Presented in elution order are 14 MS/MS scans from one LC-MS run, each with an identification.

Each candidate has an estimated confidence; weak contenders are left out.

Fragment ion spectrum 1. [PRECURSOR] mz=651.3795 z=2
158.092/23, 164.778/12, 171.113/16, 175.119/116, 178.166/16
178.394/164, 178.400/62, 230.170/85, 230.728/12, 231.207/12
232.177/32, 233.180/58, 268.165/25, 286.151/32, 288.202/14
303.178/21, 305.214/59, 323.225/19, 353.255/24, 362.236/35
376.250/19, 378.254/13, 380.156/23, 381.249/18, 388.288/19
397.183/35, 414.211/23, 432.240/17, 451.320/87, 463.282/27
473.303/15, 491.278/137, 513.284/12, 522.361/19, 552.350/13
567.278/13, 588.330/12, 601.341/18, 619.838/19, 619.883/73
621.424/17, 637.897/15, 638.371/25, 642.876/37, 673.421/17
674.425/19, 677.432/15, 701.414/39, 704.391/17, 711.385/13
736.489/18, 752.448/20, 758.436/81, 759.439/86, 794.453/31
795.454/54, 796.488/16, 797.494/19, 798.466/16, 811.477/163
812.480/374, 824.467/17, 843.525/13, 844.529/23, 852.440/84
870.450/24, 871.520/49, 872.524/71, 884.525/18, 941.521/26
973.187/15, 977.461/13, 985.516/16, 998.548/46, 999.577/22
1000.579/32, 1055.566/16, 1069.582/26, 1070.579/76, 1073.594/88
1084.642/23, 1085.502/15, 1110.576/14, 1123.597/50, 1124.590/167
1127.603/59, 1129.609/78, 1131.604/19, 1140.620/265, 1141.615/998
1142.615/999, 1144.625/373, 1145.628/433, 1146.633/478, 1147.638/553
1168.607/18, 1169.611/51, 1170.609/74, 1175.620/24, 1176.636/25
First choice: (+304.21)-GEPLGLQQR [highly likely]
Modified residues: a TMTpro tag on the N-terminus
Calculated monoisotopic mass: 1300.7424 Da
Precursor error: +1.6 ppm
Organism: Saccharomyces cerevisiae
Ion assignments: 175.119 y(1), 303.178 y(2), 601.341 y(5), 811.477 y(7), 362.236 b(1), 491.278 b(2), 588.330 b(3), 701.414 b(4), 758.436 b(5), 871.520 b(6), 999.577 b(7), 158.092 y(1)-17, 286.151 y(2)-17, 414.211 y(3)-17, 794.453 y(7)-17, 463.282 a(2), 673.421 a(4), 843.525 a(6), 305.214 intact tag

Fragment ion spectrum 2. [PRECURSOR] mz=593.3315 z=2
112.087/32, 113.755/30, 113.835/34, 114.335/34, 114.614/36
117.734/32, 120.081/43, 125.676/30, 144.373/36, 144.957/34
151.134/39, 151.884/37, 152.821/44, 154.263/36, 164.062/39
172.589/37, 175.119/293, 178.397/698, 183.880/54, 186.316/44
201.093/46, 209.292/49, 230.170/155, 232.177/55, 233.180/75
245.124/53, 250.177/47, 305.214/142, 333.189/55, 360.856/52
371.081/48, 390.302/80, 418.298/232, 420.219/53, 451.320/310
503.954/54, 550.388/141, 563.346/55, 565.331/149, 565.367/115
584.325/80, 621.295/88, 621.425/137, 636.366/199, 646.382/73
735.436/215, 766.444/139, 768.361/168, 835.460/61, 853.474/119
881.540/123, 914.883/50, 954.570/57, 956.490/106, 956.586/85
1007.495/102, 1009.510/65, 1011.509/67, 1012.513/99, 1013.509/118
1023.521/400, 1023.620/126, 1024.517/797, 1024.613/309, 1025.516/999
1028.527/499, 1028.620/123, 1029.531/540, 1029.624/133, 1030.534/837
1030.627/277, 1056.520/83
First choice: (+304.21)-LFSNSASR [highly likely]
Modified residues: a TMTpro tag on the N-terminus
Calculated monoisotopic mass: 1184.6474 Da
Precursor error: +0.9 ppm
Organism: Saccharomyces cerevisiae
Ion assignments: 175.119 y(1), 333.189 y(3), 420.219 y(4), 621.295 y(6), 768.361 y(7), 418.298 b(1), 565.367 b(2), 766.444 b(4), 853.474 b(5), 245.124 y(2)-17, 835.460 b(5)-18, 390.302 a(1), 584.325 p-18^2+, 112.087 imm. R-17, 120.081 imm. F, 305.214 intact tag

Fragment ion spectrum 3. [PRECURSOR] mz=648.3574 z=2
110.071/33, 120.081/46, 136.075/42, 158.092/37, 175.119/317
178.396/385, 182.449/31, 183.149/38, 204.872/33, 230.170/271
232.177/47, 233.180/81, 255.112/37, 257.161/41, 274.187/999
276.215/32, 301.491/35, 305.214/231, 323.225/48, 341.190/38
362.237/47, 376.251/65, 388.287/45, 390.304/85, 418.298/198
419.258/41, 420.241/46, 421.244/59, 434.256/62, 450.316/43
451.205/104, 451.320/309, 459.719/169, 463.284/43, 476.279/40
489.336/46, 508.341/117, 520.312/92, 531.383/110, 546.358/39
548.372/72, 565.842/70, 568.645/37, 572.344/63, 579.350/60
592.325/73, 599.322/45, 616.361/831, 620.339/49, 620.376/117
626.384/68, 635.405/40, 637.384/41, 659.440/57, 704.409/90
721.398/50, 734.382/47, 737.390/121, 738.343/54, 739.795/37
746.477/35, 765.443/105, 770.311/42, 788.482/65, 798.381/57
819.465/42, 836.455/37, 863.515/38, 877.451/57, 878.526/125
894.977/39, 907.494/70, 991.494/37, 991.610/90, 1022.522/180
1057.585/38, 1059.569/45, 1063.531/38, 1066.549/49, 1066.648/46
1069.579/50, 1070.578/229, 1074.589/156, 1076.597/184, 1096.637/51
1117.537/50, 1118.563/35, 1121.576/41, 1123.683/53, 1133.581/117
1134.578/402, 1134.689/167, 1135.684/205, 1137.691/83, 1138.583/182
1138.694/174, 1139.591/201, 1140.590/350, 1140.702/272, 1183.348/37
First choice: (+304.21)-NGFNVADVR [almost certain]
Modified residues: a TMTpro tag on the N-terminus
Calculated monoisotopic mass: 1294.6954 Da
Precursor error: +3.7 ppm
Organism: Saccharomyces cerevisiae
Ion assignments: 175.119 y(1), 274.187 y(2), 877.451 y(8), 419.258 b(1), 476.279 b(2), 737.390 b(4), 836.455 b(5), 907.494 b(6), 1022.522 b(7), 1121.576 b(8), 158.092 y(1)-17, 257.161 y(2)-17, 120.081 imm. F, 305.214 intact tag

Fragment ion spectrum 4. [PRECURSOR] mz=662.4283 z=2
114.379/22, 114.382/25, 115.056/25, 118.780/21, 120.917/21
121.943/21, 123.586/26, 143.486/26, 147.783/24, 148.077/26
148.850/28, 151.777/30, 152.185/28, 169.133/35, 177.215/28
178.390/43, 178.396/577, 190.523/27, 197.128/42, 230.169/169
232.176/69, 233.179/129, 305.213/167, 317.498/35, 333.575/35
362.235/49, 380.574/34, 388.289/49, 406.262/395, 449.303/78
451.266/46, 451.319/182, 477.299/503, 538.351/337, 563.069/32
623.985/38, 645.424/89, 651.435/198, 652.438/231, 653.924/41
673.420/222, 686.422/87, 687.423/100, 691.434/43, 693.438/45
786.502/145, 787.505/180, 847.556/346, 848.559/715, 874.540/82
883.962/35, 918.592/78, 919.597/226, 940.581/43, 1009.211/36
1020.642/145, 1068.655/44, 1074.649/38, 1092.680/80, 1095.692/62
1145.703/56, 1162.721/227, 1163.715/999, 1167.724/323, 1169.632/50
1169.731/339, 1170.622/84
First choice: (+304.21)-TAPVISK(+304.21) [highly likely]
Modified residues: a TMTpro tag on the N-terminus and a TMTpro tag on K7
Calculated monoisotopic mass: 1322.8419 Da
Precursor error: +0.1 ppm
Organism: Saccharomyces cerevisiae
Ion assignments: 451.319 y(1), 538.351 y(2), 651.435 y(3), 847.556 y(5), 918.592 y(6), 406.262 b(1), 477.299 b(2), 673.420 b(4), 786.502 b(5), 449.303 a(2), 645.424 a(4), 305.213 intact tag

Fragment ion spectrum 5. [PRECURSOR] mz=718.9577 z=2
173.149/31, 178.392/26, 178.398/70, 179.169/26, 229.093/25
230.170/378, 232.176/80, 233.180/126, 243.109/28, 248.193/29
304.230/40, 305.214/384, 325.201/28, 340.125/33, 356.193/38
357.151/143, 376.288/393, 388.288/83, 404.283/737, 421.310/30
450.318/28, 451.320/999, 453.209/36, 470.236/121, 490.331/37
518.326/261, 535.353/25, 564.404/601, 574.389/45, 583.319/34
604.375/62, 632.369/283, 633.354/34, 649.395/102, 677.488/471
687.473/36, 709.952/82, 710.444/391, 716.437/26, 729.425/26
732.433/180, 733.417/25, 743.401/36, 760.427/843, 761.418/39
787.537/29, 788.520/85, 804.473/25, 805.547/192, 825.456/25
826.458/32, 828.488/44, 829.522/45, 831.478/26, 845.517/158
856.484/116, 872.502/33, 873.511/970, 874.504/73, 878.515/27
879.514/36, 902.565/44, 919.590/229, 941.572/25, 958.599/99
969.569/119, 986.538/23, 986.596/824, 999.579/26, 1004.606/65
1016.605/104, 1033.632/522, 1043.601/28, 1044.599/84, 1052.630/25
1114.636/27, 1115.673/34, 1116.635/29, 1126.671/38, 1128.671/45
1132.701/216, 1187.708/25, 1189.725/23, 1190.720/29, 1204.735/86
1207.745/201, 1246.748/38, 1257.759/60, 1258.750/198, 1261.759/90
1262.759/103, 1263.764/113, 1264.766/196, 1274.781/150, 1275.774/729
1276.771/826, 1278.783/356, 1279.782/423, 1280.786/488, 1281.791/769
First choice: (+304.21)-VNNQLIK(+304.21) [almost certain]
Modified residues: a TMTpro tag on the N-terminus and a TMTpro tag on K7
Calculated monoisotopic mass: 1435.9008 Da
Precursor error: +0.0 ppm
Ion assignments: 451.320 y(1), 564.404 y(2), 677.488 y(3), 805.547 y(4), 919.590 y(5), 1033.632 y(6), 404.283 b(1), 518.326 b(2), 632.369 b(3), 760.427 b(4), 873.511 b(5), 986.596 b(6), 787.537 y(4)-18, 788.520 y(4)-17, 902.565 y(5)-17, 1016.605 y(6)-17, 743.401 b(4)-17, 856.484 b(5)-17, 969.569 b(6)-17, 376.288 a(1), 490.331 a(2), 604.375 a(3), 732.433 a(4), 845.517 a(5), 958.599 a(6), 709.952 p-18^2+, 710.444 p-17^2+, 229.093 int NN, 243.109 int NQ, 356.193 int NQL, 357.151 int NNQ, 470.236 int NNQL, 305.214 intact tag

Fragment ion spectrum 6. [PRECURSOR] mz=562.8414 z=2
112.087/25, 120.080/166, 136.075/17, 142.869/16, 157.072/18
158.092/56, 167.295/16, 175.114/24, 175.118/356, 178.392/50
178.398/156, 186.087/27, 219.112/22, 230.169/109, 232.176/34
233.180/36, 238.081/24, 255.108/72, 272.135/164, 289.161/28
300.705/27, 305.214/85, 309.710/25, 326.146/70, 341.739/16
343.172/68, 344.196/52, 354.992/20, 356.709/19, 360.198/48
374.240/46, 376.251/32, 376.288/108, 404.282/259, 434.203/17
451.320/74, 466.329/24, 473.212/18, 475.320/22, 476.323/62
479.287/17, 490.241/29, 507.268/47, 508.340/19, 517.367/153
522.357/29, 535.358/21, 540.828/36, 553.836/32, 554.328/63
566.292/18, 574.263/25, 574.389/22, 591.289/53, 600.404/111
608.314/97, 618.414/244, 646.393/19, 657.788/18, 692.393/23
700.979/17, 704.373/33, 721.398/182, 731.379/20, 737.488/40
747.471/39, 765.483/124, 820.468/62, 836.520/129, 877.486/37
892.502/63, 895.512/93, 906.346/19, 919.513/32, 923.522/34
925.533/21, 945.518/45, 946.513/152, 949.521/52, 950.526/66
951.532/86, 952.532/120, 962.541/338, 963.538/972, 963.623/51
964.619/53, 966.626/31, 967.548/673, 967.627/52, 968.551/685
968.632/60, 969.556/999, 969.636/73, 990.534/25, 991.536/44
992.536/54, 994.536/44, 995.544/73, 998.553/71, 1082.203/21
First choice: (+304.21)-VITFANR [almost certain]
Modified residues: a TMTpro tag on the N-terminus
Calculated monoisotopic mass: 1123.6674 Da
Precursor error: +0.7 ppm
Organism: Saccharomyces cerevisiae
Ion assignments: 175.118 y(1), 289.161 y(2), 360.198 y(3), 507.268 y(4), 608.314 y(5), 721.398 y(6), 404.282 b(1), 517.367 b(2), 618.414 b(3), 765.483 b(4), 836.520 b(5), 158.092 y(1)-17, 272.135 y(2)-17, 343.172 y(3)-17, 490.241 y(4)-17, 591.289 y(5)-17, 704.373 y(6)-17, 600.404 b(3)-18, 747.471 b(4)-18, 376.288 a(1), 737.488 a(4), 553.836 p-18^2+, 554.328 p-17^2+, 434.203 int TFAN, 112.087 imm. R-17, 120.080 imm. F, 305.214 intact tag

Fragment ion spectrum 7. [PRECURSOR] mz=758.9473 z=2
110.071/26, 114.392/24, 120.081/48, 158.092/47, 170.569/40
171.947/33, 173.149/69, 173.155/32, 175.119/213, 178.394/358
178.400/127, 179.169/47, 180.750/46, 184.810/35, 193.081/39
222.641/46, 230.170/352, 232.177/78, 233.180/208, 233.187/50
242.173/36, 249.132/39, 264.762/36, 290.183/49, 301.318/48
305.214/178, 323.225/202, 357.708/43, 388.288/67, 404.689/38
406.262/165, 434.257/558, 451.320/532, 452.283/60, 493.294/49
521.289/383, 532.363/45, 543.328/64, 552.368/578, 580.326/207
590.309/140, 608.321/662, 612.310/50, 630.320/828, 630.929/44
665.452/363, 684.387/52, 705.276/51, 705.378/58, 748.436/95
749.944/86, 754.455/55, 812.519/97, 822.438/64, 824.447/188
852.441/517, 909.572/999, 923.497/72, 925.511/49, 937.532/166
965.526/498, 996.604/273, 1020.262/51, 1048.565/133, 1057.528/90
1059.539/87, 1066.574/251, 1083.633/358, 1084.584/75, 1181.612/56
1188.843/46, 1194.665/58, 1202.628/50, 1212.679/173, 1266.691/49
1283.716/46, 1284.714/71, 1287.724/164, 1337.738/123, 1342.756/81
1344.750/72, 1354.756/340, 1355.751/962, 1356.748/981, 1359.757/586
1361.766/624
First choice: (+304.21)-ESSPFLTK(+304.21) [almost certain]
Modified residues: a TMTpro tag on the N-terminus and a TMTpro tag on K8
Calculated monoisotopic mass: 1515.8794 Da
Precursor error: +0.4 ppm
Organism: Saccharomyces cerevisiae
Ion assignments: 451.320 y(1), 552.368 y(2), 665.452 y(3), 812.519 y(4), 909.572 y(5), 996.604 y(6), 1083.633 y(7), 434.257 b(1), 521.289 b(2), 608.321 b(3), 705.378 b(4), 852.441 b(5), 965.526 b(6), 1066.574 b(7), 590.309 b(3)-18, 1048.565 b(7)-18, 406.262 a(1), 493.294 a(2), 580.326 a(3), 824.447 a(5), 937.532 a(6), 749.944 p-18^2+, 120.081 imm. F, 305.214 intact tag

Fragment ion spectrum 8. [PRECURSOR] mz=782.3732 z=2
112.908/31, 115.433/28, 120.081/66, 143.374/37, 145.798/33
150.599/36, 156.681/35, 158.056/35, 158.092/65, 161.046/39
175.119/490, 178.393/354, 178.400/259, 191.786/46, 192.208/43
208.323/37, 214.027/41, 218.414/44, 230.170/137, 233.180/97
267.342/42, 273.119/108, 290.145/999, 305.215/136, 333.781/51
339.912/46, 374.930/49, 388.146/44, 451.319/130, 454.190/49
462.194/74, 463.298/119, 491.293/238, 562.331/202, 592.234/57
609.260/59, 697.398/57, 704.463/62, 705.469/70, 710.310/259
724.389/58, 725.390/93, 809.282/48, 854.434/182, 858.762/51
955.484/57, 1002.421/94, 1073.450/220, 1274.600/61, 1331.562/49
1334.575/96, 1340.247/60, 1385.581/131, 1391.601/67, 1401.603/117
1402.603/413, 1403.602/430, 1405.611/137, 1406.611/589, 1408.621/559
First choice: (+304.21)-WAYETFGDDR [almost certain]
Modified residues: a TMTpro tag on the N-terminus
Calculated monoisotopic mass: 1562.7326 Da
Precursor error: -0.5 ppm
Organism: Saccharomyces cerevisiae
Ion assignments: 175.119 y(1), 290.145 y(2), 462.194 y(4), 609.260 y(5), 710.310 y(6), 1002.421 y(8), 1073.450 y(9), 491.293 b(1), 562.331 b(2), 725.390 b(3), 854.434 b(4), 955.484 b(5), 1274.600 b(8), 158.092 y(1)-17, 273.119 y(2)-17, 388.146 y(3)-17, 592.234 y(5)-17, 463.298 a(1), 697.398 a(3), 120.081 imm. F, 305.215 intact tag

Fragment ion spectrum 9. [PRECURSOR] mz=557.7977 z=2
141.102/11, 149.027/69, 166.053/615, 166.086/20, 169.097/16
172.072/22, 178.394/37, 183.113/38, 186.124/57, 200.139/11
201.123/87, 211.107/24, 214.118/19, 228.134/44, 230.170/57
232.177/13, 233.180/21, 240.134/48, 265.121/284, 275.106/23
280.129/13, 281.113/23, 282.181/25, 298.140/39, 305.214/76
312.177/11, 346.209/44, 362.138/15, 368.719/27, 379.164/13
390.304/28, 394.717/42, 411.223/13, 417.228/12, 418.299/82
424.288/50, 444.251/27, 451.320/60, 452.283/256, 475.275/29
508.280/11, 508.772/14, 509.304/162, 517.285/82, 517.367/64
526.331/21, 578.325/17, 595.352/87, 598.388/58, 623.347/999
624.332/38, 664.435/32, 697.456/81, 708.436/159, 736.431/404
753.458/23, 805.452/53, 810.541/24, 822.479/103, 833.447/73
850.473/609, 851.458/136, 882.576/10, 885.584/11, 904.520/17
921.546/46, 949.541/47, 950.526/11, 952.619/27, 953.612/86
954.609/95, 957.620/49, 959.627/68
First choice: (+304.21)-FGNLNVM(+15.99) [almost certain]
Modified residues: a TMTpro tag on the N-terminus and oxidation on M7
Calculated monoisotopic mass: 1113.5813 Da
Precursor error: -0.4 ppm
Organism: Saccharomyces cerevisiae
Ion assignments: 166.053 y(1), 265.121 y(2), 379.164 y(3), 452.283 b(1), 509.304 b(2), 623.347 b(3), 736.431 b(4), 850.473 b(5), 949.541 b(6), 201.123 y(2)-64, 362.138 y(3)-17, 833.447 b(5)-17, 424.288 a(1), 595.352 a(3), 708.436 a(4), 822.479 a(5), 921.546 a(6), 172.072 int GN, 186.124 int NV-28, 200.139 int NL-28, 214.118 int NV, 228.134 int NL, 305.214 intact tag

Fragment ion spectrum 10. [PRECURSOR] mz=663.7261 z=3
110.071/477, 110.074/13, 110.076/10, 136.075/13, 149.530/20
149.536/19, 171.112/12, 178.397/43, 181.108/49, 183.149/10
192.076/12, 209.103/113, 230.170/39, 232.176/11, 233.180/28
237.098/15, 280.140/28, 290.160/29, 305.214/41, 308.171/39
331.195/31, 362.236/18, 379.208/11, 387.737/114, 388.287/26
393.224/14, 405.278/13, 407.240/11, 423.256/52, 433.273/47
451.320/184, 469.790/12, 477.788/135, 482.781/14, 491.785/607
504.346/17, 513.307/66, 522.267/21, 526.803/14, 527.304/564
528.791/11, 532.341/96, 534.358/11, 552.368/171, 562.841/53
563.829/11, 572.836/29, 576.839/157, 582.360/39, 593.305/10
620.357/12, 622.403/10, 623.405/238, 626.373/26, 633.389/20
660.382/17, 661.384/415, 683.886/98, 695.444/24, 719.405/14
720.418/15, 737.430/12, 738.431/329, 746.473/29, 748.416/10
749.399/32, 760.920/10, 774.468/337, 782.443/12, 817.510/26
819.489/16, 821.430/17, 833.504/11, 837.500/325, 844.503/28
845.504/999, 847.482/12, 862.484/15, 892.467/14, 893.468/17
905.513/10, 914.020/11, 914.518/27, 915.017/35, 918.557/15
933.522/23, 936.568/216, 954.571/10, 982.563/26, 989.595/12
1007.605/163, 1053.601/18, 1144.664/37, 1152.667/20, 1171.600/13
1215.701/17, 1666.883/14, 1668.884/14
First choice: (+304.21)-GAVELAHAVVDATK(+304.21) [almost certain]
Modified residues: a TMTpro tag on the N-terminus and a TMTpro tag on K14
Calculated monoisotopic mass: 1988.1552 Da
Precursor error: +0.7 ppm
Organism: Saccharomyces cerevisiae
Ion assignments: 451.320 y(1), 552.368 y(2), 623.405 y(3), 738.431 y(4), 837.500 y(5), 936.568 y(6), 1007.605 y(7), 1144.664 y(8), 572.836 y(8)^2+, 1215.701 y(9), 362.236 b(1), 433.273 b(2), 532.341 b(3), 661.384 b(4), 774.468 b(5), 845.504 b(6), 982.563 b(7), 491.785 b(7)^2+, 1053.601 b(8), 527.304 b(8)^2+, 1152.667 b(9), 576.839 b(9)^2+, 626.373 b(10)^2+, 683.886 b(11)^2+, 719.405 b(12)^2+, 534.358 y(2)-18, 720.418 y(4)-18, 819.489 y(5)-18, 918.557 y(6)-18, 989.595 y(7)-18, 563.829 y(8)-18^2+, 482.781 b(7)-18^2+, 760.920 b(13)-18^2+, 405.278 a(2), 504.346 a(3), 633.389 a(4), 746.473 a(5), 817.510 a(6), 954.571 a(7), 171.112 int AV, 181.108 int AH-28, 209.103 int AH, 280.140 int AHA, 308.171 int HAV, 379.208 int AHAV, 393.224 int LAHA, 407.240 int HAVV, 110.071 imm. H, 305.214 intact tag

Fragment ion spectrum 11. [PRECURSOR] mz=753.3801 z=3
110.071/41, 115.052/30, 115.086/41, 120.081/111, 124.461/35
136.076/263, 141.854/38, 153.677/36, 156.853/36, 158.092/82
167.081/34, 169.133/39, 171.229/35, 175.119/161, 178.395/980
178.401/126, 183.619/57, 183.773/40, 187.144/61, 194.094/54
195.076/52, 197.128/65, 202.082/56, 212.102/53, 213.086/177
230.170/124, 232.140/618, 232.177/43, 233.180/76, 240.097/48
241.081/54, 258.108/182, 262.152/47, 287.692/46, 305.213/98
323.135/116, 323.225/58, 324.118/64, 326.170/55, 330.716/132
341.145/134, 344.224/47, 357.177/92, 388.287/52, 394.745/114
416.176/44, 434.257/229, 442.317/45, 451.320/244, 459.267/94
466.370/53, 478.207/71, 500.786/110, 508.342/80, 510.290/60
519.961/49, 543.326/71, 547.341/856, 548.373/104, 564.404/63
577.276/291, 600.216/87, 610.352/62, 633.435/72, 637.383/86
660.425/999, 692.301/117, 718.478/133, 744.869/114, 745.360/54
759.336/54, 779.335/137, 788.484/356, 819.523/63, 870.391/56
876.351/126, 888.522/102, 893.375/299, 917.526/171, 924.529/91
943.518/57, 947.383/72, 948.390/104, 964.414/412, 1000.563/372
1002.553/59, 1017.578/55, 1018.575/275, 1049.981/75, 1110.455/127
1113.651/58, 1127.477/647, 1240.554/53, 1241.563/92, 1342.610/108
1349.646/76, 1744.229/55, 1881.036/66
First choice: (+304.21)-ELIQETIYANSDVMDGR [almost certain]
Modified residues: a TMTpro tag on the N-terminus
Calculated monoisotopic mass: 2257.1221 Da
Precursor error: -1.6 ppm
Organism: Saccharomyces cerevisiae
Ion assignments: 175.119 y(1), 232.140 y(2), 478.207 y(4), 577.276 y(5), 692.301 y(6), 779.335 y(7), 893.375 y(8), 964.414 y(9), 1127.477 y(10), 1240.554 y(11), 434.257 b(1), 547.341 b(2), 660.425 b(3), 788.484 b(4), 917.526 b(5), 1018.575 b(6), 158.092 y(1)-17, 876.351 y(8)-17, 947.383 y(9)-17, 1110.455 y(10)-17, 1000.563 b(6)-18, 1113.651 b(7)-18, 202.082 int NS, 240.097 int QE-18, 258.108 int QE, 416.176 int NSDV, 136.076 imm. Y, 305.213 intact tag

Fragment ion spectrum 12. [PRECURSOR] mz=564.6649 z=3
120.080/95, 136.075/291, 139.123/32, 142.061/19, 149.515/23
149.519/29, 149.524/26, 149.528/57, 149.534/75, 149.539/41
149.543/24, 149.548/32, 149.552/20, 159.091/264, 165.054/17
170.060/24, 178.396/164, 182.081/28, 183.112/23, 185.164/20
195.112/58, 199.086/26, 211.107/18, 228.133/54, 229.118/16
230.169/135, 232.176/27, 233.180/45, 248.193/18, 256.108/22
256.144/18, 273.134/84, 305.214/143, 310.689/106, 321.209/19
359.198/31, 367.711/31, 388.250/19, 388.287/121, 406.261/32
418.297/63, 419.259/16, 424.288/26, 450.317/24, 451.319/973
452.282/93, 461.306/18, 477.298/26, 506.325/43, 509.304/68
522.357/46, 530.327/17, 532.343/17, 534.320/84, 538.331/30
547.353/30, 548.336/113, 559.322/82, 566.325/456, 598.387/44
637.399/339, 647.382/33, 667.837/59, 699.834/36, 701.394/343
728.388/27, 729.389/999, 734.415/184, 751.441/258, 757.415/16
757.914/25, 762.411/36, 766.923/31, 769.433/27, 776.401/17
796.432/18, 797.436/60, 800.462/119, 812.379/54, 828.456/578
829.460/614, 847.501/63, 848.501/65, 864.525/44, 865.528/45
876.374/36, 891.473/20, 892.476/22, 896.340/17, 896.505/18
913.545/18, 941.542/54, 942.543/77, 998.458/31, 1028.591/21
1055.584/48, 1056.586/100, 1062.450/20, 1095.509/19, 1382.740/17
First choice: (+304.21)-FGGYVINWK(+304.21) [almost certain]
Modified residues: a TMTpro tag on the N-terminus and a TMTpro tag on K9
Calculated monoisotopic mass: 1690.9692 Da
Precursor error: +2.2 ppm
Organism: Saccharomyces cerevisiae
Ion assignments: 451.319 y(1), 637.399 y(2), 751.441 y(3), 864.525 y(4), 452.282 b(1), 509.304 b(2), 566.325 b(3), 729.389 b(4), 828.456 b(5), 941.542 b(6), 1055.584 b(7), 310.689 y(2)-17^2+, 734.415 y(3)-17, 367.711 y(3)-17^2+, 847.501 y(4)-17, 424.288 a(1), 538.331 a(3), 701.394 a(4), 800.462 a(5), 913.545 a(6), 228.133 int IN, 120.080 imm. F, 136.075 imm. Y, 159.091 imm. W, 305.214 intact tag, 829.460 b(5) iso1, 848.501 y(4)-17 iso1, 865.528 y(4) iso1

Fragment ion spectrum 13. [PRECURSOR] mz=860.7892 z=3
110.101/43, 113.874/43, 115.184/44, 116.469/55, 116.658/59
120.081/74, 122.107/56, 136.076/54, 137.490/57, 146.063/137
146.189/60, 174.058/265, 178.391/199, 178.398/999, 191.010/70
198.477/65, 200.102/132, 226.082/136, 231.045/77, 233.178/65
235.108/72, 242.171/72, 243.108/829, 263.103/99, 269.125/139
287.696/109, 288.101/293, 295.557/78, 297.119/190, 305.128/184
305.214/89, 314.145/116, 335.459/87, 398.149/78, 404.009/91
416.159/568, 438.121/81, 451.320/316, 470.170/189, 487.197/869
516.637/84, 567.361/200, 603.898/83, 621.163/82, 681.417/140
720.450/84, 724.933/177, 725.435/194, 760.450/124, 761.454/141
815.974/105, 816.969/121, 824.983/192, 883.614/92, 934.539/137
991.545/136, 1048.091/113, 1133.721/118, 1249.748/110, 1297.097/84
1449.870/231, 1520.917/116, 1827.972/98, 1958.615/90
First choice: (+42.01)-MNQAIDFAQASIDSYK(+304.21)K(+304.21) [almost certain]
Modified residues: acetylation on the N-terminus, a TMTpro tag on K16 and a TMTpro tag on K17
Calculated monoisotopic mass: 2579.3551 Da
Precursor error: -3.6 ppm
Organism: Saccharomyces cerevisiae
Ion assignments: 451.320 y(1), 883.614 y(2), 1133.721 y(4), 567.361 y(4)^2+, 681.417 y(6)^2+, 724.933 y(7)^2+, 760.450 y(8)^2+, 174.058 b(1), 288.101 b(2), 416.159 b(3), 487.197 b(4), 815.974 y(9)-17^2+, 398.149 b(3)-18, 470.170 b(4)-17, 146.063 a(1), 314.145 int NQA, 120.081 imm. F, 136.076 imm. Y, 305.214 intact tag, 725.435 y(7)^2+ iso1

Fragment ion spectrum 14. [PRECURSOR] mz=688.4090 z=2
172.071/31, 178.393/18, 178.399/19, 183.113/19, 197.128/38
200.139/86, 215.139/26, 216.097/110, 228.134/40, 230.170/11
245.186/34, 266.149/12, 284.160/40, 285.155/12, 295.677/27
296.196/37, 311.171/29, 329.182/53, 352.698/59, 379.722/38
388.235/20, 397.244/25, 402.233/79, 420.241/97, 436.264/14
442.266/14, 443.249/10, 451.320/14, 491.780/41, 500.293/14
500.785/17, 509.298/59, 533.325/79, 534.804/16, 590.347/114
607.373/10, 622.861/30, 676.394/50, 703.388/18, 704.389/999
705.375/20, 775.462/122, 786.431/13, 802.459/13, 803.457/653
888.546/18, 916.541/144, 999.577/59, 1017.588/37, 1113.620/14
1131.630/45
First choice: (+304.21)-DLGNVLTNLL [almost certain]
Modified residues: a TMTpro tag on the N-terminus
Calculated monoisotopic mass: 1374.8043 Da
Precursor error: -0.6 ppm
Organism: Saccharomyces cerevisiae
Ion assignments: 245.186 y(2), 420.241 b(1), 533.325 b(2), 590.347 b(3), 704.389 b(4), 803.457 b(5), 916.541 b(6), 1017.588 b(7), 1131.630 b(8), 442.266 y(4)-18, 443.249 y(4)-17, 786.431 b(5)-17, 999.577 b(7)-18, 1113.620 b(8)-18, 676.394 a(4), 775.462 a(5), 888.546 a(6), 172.071 int GN, 197.128 int LT-18, 200.139 int NL-28, 215.139 int LT, 216.097 int TN, 228.134 int NL, 285.155 int LGN, 311.171 int LTN-18, 329.182 int LTN

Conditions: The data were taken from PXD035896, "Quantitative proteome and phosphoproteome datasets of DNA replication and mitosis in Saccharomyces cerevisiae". Sample origin: Saccharomyces cerevisiae. Cells harvested by centrifugation, rinsed with 20% TCA, digested, TMT-labelled and multiplexed; proteome and phosphopeptide-enriched fractions analysed on Orbitrap Fusion Lumos and Orbitrap Eclipse. Proteins were subjected to digestion with trypsin. The spectra were recorded with HCD fragmentation.